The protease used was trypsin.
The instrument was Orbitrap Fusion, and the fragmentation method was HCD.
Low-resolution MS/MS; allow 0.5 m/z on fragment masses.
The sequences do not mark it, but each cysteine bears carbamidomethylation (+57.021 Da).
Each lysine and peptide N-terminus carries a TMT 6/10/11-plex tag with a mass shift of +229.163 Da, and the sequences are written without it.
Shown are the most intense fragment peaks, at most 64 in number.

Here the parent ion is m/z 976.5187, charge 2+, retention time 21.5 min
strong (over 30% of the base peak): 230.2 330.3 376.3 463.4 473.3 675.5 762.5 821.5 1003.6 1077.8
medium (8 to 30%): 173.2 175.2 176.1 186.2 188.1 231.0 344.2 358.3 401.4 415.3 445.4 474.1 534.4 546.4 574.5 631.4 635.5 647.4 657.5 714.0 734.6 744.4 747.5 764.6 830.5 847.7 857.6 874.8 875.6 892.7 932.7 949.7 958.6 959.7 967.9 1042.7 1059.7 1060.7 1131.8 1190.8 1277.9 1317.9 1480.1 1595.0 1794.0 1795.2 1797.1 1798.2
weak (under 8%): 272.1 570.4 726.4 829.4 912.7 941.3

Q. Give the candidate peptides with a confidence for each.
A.
* QDTTSIQQGETASK - near certain

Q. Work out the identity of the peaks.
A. {"473.3": "b2+", "762.5": "b5+", "821.5": "y6+", "376.3": "y1+", "1077.8": "y8+", "330.3": "a1+", "463.4": "y2+", "1003.6": "b7+", "675.5": "b4+", "635.5": "y4+", "358.3": "b1+", "744.4": "b5-H2O+", "949.7": "y7+", "847.7": "a6+", "1131.8": "b8+", "574.5": "b3+", "875.6": "b6+", "534.4": "y3+", "647.4": "a4+", "967.9": "precursor-H2O++", "1317.9": "b10+", "857.6": "b6-H2O+", "1060.7": "y8-NH3+", "1277.9": "y10+", "764.6": "y5+", "474.1": "b2+ iso1", "546.4": "a3+", "445.4": "a2+ or y2-H2O+", "734.6": "a5+", "657.5": "b4-H2O+", "1059.7": "y8-H2O+", "747.5": "y5-NH3+", "1480.1": "y12+", "1595.0": "y13+", "1190.8": "y9+"}

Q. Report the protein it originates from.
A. CMP-sialic acid transporter (SLC35A1, P78382), residues 318 to 331.

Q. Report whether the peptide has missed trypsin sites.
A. Zero missed sites.

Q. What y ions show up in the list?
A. y1, y2, y3, y4, y5, y6, y7, y8, y9, y10, y12 and y13.